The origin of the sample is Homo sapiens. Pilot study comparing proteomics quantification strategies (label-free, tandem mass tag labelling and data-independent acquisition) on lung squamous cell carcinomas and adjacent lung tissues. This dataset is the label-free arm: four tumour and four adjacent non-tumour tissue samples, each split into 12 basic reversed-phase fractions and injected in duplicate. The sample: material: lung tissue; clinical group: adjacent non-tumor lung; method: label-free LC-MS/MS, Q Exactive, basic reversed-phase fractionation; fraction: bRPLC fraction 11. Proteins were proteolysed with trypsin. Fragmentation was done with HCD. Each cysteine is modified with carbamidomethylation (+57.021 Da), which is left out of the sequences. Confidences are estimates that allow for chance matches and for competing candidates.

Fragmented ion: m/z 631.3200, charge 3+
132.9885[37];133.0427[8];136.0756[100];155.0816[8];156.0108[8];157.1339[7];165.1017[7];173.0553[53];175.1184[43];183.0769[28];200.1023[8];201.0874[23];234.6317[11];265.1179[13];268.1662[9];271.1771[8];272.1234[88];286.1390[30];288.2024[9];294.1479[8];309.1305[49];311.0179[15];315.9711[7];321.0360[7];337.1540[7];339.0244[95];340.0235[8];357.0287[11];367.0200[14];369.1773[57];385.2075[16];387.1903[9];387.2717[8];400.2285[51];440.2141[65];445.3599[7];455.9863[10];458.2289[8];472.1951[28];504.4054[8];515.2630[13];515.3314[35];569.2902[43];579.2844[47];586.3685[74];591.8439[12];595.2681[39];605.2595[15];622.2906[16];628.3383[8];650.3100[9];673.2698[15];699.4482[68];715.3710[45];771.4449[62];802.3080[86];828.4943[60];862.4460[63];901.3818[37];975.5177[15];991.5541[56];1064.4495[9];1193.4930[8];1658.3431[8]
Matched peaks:
175.1184: y1
288.2024: y2
387.2717: y3
515.3314: y4
586.3685: y5
699.4482: y6
828.4943: y7
991.5541: y8
309.1305: b3
472.1951: b4
673.2698: b6
802.3080: b7
901.3818: b8
1064.4495: b9
1193.4930: b10
271.1771: y2-NH3
136.0756: immonium Y
Proposed sequence: (carb)-GAHYSNEVYELAQVLR
How sure: 90%
Mods: carbamylation on the N-terminus
Monoisotopic mass: 1890.9224 Da
Precursor error: +8.3 ppm
Intensity explained: 38%
Cleavages seen: 12 of 15
Protein match: GTPase IMAP family member 1 (GIMAP1, Q8WWP7)
Location: 217-232
Species: Homo sapiens
Measured neutral mass: 1890.938 Da